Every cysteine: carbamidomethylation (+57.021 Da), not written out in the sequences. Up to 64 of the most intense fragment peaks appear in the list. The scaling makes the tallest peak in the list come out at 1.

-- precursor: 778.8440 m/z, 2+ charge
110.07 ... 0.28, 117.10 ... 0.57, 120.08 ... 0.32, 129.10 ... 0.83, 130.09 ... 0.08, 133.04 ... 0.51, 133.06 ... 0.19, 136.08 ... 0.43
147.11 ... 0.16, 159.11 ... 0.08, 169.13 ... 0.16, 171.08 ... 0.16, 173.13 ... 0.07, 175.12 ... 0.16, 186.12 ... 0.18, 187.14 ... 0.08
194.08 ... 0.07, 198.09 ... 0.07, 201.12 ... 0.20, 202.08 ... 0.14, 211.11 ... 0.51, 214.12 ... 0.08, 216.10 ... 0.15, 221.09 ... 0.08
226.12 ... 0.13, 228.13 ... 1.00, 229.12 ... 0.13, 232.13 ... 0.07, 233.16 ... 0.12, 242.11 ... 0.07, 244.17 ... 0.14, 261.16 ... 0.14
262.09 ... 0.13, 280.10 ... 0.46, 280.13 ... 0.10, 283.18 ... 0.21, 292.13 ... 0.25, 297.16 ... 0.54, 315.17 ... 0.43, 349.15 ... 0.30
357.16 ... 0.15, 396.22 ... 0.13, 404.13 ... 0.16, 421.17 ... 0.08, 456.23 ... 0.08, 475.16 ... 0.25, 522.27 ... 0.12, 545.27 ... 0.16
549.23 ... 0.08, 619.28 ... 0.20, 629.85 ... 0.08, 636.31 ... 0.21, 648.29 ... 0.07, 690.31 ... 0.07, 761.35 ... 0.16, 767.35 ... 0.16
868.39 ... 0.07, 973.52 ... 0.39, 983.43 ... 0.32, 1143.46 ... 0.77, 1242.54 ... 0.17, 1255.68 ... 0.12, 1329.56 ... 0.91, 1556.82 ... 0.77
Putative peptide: VQSVCDTMNNFNK (0.99)
PTMs: only the fixed ones
Formula: C63H101N19O23S2
Theoretical neutral mass: 1555.6759 Da
Precursor error: -1.6 ppm
Explained intensity: 50%
Backbone bonds with an ion: 10 of 12
Protein match: ATP-dependent DNA helicase (NEMVEDRAFT_v1g216909, A7SST1)
Species: Nematostella vectensis
Precursor neutral mass: 1555.673 Da
Fragment matches:
| m/z | ion |
|---|---|
| 120.08 | imm. F |
| 129.10 | y1-H2O+ |
| 130.09 | y1-NH3+ |
| 133.04 | imm. C(cam) |
| 147.11 | y1+ |
| 198.09 | internal QS-H2O |
| 211.11 | b2-NH3+ |
| 216.10 | internal QS |
| 228.13 | b2+ |
| 261.16 | y2+ |
| 297.16 | b3-H2O+ |
| 315.17 | b3+ |
| 396.22 | b4-H2O+ |
| 522.27 | y4+ |
| 619.28 | y5-NH3+ |
| 636.31 | y5+ |
| 767.35 | y6+ |
| 868.39 | y7+ |
| 983.43 | y8+ |
| 1143.46 | y9+ |
| 1242.54 | y10+ |
| 1329.56 | y11+ |

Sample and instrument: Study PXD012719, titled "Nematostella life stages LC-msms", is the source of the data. The biological source of the sample is Nematostella vectensis. The peptides result from digestion with trypsin. Which instrument? Q Exactive. The peak lists were processed by MaxQuant, which moves fragments of known charge to their 1+ m/z.